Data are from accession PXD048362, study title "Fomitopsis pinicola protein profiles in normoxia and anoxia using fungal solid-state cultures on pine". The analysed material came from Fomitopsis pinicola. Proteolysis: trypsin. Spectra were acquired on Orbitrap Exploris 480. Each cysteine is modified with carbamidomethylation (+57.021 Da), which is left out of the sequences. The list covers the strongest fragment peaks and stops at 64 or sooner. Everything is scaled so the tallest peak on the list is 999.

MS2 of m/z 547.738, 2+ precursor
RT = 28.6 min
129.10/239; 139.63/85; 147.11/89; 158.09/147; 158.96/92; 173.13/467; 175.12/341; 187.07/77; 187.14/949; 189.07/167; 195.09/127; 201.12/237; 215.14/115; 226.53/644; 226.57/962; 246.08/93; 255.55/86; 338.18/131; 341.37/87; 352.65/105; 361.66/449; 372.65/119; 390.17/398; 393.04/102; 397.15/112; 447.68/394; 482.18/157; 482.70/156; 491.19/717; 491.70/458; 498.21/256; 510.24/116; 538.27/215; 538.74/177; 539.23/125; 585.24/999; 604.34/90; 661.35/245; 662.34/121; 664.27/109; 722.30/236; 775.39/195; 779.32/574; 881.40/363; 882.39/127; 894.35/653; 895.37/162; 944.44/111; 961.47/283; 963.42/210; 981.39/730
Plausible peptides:
* LSDGHSCYR (almost certain, 99%)
PTMs: only the fixed ones
Chemical formula: C44H67N15O16S
Calculated mass: 1093.4611 Da
Backbone bonds with an ion: 8 of 8
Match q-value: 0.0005
Ions assigned:
| m/z | ion |
|---|---|
| 585.24 | y4 |
| 981.39 | y8 |
| 491.19 | y8^2 |
| 894.35 | y7 |
| 779.32 | y6 |
| 173.13 | a2 |
| 361.66 | y5^2 |
| 390.17 | y6^2 |
| 447.68 | y7^2 |
| 175.12 | y1 |
| 498.21 | y3 |
| 201.12 | b2 |
| 722.30 | y5 |
| 482.18 | y8-H2O^2 |
| 158.09 | y1-NH3 |
| 338.18 | y2 |
| 195.09 | int(GH) |
| 539.23 | p-NH3^2 |
| 510.24 | b5 |
| 352.65 | y5-H2O^2 |